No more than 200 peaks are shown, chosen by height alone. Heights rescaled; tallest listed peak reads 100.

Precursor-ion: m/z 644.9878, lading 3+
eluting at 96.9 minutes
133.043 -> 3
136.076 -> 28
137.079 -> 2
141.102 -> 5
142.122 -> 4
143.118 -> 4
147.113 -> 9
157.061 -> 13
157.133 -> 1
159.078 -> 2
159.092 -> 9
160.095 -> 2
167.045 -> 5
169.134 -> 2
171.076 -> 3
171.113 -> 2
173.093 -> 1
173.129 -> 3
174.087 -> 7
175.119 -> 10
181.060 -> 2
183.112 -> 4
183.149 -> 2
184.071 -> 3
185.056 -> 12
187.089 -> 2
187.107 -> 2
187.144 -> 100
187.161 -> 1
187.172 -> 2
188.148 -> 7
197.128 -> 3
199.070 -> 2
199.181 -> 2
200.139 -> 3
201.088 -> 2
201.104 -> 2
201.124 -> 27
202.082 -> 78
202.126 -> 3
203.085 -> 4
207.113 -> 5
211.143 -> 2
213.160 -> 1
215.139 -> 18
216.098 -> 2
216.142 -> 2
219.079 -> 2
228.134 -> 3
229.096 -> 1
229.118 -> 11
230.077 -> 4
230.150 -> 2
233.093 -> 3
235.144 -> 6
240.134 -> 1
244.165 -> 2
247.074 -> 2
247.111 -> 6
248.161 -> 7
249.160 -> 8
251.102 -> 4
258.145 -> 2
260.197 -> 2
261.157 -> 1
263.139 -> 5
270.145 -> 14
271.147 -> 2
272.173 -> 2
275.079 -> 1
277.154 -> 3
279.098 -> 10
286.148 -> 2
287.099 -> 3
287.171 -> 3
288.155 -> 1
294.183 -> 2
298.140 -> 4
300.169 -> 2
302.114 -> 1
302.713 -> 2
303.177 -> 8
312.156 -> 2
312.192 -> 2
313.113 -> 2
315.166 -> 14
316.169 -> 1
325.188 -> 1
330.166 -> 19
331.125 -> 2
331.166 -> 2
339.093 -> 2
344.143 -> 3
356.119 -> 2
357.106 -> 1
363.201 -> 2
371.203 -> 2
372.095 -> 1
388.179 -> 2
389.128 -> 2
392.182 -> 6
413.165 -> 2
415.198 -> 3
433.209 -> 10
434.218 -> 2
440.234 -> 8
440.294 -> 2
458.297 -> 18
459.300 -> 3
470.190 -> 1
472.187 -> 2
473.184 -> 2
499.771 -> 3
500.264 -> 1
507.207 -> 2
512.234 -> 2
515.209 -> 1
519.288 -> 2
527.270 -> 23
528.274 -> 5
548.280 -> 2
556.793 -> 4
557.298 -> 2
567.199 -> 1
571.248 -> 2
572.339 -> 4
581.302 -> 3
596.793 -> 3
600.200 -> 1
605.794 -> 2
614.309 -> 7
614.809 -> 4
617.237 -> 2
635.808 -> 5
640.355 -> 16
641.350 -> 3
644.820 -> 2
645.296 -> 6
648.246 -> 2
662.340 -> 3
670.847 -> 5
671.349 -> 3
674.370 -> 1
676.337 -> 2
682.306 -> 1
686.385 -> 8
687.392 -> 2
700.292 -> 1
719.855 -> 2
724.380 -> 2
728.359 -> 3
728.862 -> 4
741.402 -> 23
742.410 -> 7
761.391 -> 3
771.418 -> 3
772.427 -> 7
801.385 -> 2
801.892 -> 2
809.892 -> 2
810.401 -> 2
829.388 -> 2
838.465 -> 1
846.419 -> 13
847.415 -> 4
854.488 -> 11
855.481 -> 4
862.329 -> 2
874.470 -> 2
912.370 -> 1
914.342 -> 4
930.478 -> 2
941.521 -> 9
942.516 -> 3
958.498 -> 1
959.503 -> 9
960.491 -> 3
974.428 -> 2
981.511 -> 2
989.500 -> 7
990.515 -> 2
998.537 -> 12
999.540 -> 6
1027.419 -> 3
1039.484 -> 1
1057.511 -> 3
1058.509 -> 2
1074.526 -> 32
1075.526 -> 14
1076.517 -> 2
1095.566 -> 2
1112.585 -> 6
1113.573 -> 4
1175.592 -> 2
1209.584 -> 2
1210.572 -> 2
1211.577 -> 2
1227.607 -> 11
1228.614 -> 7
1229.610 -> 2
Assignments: b2+ (202.082); immonium Y (136.076); y6+ (741.402); y4+ (527.270); y5+ (640.355); b3+ (315.166); y9+ (998.537); b2-NH3+ (185.056); y11+ (1227.607); y7+ (854.488); y1+ (175.119); y8+ (941.521); y3+ (440.234); y2+ (303.177); y11++ (614.309); y11+ iso1 (1228.614); y6+ iso1 (742.410); a2+ (174.087); internal LYD (392.182); y10+ (1112.585); y9+ iso1 (999.540); y12++ (670.847); y4+ iso1 (528.274); b3-NH3+ (298.140); b2+ iso1 (203.085); y11++ iso1 (614.809); y13++ iso1 (728.862); y10++ (556.793); y13++ (728.359); internal DID (344.143); b2-H2O+ (184.071); y9++ (499.771); internal DNG (287.099); a3+ (287.171); y12-NH3++ (662.340); y12++ iso1 (671.349); y14++ (809.892); y11-NH3+ (1210.572); y13-NH3++ (719.855); y10++ iso1 (557.298); internal YDID (507.207); y11-NH3+ iso1 (1211.577); b9-H2O+ (974.428); y6-NH3+ (724.380); y6++ (371.203); immonium Y iso1 (137.079); y10-NH3++ (548.280); y14-NH3++ (801.385); y11-NH3++ (605.794); internal GSL (258.145); y11-H2O+ (1209.584); y10-NH3+ (1095.566); y2-NH3+ (286.148); y9-NH3+ (981.511); y14++ iso1 (810.401); y14-NH3++ iso1 (801.892); y11+ iso2 (1229.610); b3+ iso1 (316.169); internal GSL-H2O (240.134)
Possible sequences: {"SNLYDIDNGSLTLSHQR": "99%"}
Mods: none | Theoretical neutral mass: 1931.9337 Da | Precursor error: +4.1 ppm | Matched intensity: 38% | Cleavages seen: 15 of 16 | Species: Caenorhabditis elegans | Measured neutral mass: 1931.942 Da | Residues the ladder does not order: S1-N2

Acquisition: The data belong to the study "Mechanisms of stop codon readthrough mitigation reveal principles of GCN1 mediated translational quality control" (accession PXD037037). Organisms in this study: Caenorhabditis elegans and Homo sapiens. Cleaved with trypsin. MS/MS on Q Exactive HF, fragmentation by HCD.